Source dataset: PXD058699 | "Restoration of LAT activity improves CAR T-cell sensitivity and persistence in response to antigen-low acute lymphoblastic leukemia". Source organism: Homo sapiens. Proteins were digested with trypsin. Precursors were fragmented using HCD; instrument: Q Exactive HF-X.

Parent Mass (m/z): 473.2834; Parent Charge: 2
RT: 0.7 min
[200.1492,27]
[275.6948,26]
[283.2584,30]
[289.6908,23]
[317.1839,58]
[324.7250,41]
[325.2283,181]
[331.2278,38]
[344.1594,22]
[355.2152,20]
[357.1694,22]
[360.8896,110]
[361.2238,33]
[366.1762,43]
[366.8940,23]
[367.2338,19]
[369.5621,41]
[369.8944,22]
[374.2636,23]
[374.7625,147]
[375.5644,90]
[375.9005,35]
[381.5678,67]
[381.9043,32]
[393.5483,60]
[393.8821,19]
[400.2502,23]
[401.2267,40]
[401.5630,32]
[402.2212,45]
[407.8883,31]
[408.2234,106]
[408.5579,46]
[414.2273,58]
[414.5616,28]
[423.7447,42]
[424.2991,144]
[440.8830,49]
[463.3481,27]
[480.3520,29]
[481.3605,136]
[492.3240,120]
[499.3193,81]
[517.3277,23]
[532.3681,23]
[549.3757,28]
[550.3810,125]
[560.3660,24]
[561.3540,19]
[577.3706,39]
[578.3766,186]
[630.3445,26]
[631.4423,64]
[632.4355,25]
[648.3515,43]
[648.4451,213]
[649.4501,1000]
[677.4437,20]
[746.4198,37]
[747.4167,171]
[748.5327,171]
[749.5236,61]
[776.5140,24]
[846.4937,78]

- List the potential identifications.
  VVVS[+79.9663]PTK[+4.0251]K[+4.0251] [99%]

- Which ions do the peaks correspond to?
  {"275.6948": "y5-H3PO4^2+", "283.2584": "y2", "325.2283": "y6-H3PO4^2+", "331.2278": "PTK[+4.0251] internal", "367.2338": "b4-H3PO4", "374.7625": "y7-H3PO4^2+", "423.7447": "y7^2+", "424.2991": "parent-H3PO4^2+", "463.3481": "y4-H2O", "481.3605": "y4", "550.3810": "y5-H3PO4", "630.3445": "y5-H2O", "648.3515": "y5", "649.4501": "y6-H3PO4", "747.4167": "y6", "846.4937": "y7"}

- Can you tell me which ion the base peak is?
  For m/z 649.4501, the assignment is y6-H3PO4: the last 6 residues (VSPTKK), charge 1+ after loss of phosphoric acid.